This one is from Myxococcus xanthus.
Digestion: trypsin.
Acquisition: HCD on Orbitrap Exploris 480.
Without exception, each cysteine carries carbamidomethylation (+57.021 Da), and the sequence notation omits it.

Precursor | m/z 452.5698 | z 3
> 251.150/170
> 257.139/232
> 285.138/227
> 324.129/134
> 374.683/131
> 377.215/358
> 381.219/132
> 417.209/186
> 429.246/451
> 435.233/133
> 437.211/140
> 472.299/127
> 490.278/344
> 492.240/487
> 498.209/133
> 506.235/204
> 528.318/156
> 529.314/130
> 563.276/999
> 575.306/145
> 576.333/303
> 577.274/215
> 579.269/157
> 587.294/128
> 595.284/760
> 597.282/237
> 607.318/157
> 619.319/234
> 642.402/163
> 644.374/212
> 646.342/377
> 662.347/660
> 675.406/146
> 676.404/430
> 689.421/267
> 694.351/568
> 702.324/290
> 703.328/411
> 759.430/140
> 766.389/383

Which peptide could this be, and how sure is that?
- HADISAVVADTTR	99%

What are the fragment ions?
563.276 (y5); 595.284 (b6); 662.347 (y6); 694.351 (b7); 492.240 (y4); 377.215 (y3); 577.274 (b6-18); 506.235 (b5-18); 437.211 (b4); 324.129 (b3)
Likely interfering peptide: IHCSVLAEDAIK (3+, m/z 452.57): 251.150 (b2); 498.209 (b4); 575.306 (y5); 597.282 (b5); 646.342 (y6)